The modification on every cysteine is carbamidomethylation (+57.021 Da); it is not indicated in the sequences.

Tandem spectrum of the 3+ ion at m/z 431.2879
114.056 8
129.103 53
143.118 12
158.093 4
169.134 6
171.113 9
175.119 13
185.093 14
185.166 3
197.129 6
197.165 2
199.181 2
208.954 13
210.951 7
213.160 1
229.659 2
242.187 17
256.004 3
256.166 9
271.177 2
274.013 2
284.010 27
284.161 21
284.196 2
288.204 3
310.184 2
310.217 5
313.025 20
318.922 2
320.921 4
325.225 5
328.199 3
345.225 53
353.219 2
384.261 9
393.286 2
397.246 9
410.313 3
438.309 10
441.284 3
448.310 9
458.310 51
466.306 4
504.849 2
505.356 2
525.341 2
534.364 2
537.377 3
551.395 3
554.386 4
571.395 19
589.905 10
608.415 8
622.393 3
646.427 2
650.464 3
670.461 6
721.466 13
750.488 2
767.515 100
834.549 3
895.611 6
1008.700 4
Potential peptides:
  [+42.0106]-AAVLKPVLLGLR, 99%
PTMs: acetylation on the N-terminus | Molecular formula: C61H110N16O14 | Precursor mass error: +2.4 ppm | Protein match: Programmed cell death protein 2-like (PDCD2L, Q9BRP1) | Location: 2-13 | Species: Homo sapiens
Peak annotations: 114.06 b1, 143.12 int. AV-CO, 158.09 y1-NH3, 169.13 int. PV-CO, 171.11 int. AV, 175.12 y1, 185.09 b2, 185.17 int. VL-CO, 197.13 int. PV, 213.16 int. VL, 229.66 y4++, 242.19 int. LK, 256.17 a3, 271.18 y2-NH3, 284.16 b3, 284.20 int. AVL, 288.20 y2, 325.23 int. KPV, 328.20 y3-NH3, 345.23 y3, 384.26 y7++, 397.25 b4, 438.31 int. VLKP, 441.28 y4-NH3, 448.31 y8++, 458.31 y4, 504.85 y9++, 505.36 y9++ isotope, 525.34 b5, 554.39 y10++, 571.40 y5, 589.91 y11++, 622.39 b6, 646.43 parent++, 670.46 y6, 721.47 b7, 750.49 y7-NH3, 767.52 y7, 834.55 b8, 895.61 y8, 1008.70 y9

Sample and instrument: The sample was prepared from Homo sapiens. The protease here was trypsin. Fragmentation mode: HCD.